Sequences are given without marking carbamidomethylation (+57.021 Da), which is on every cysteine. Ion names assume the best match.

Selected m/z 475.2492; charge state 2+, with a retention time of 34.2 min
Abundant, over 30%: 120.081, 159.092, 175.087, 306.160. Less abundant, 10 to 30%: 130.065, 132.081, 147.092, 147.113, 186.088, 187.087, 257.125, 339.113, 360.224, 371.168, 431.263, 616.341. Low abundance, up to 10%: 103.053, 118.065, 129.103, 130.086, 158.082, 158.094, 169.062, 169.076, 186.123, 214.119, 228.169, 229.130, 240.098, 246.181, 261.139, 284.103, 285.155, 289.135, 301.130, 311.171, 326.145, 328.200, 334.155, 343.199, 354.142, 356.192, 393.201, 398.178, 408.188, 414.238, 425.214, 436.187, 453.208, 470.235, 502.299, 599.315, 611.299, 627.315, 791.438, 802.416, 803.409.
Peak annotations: 147.11 -> y1+, 246.18 -> y2+, 360.22 -> y3+, 431.26 -> y4+, 502.30 -> y5+, 616.34 -> y6+, 802.42 -> y7+, 334.16 -> b2+, 129.10 -> y1-H2O+, 130.09 -> y1-NH3+, 228.17 -> y2-H2O+, 343.20 -> y3-NH3+, 414.24 -> y4-NH3+, 599.32 -> y6-NH3+, 393.20 -> y7-NH3++, 306.16 -> a2+, 158.09 -> int(NA-CO), 186.09 -> int(NA), 186.12 -> int(NV-CO), 214.12 -> int(NV), 257.13 -> int(NAA), 285.16 -> int(ANV), 301.13 -> int(WN), 356.19 -> int(AANV), 371.17 -> int(NAAN), 120.08 -> immonium F, 159.09 -> immonium W
Shortlist:
- FWNAANVK (prob. 0.99)
Modifications: none; Molecular formula: C45H64N12O11; Calculated mass: 948.4818 Da; Precursor mass error: +2.2 ppm; Intensity explained: 65%; Bond coverage: 7 of 7; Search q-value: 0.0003; Measured neutral mass: 948.484 Da; Order not fixed by the main ion series: none

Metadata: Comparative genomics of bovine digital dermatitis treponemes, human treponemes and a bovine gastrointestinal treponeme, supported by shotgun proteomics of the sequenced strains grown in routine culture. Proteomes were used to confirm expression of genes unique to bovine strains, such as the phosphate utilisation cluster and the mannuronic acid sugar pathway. Conditions of this sample: organism: Treponema pedis; material: cell pellet. Proteins were digested with trypsin. These spectra were measured on Q Exactive.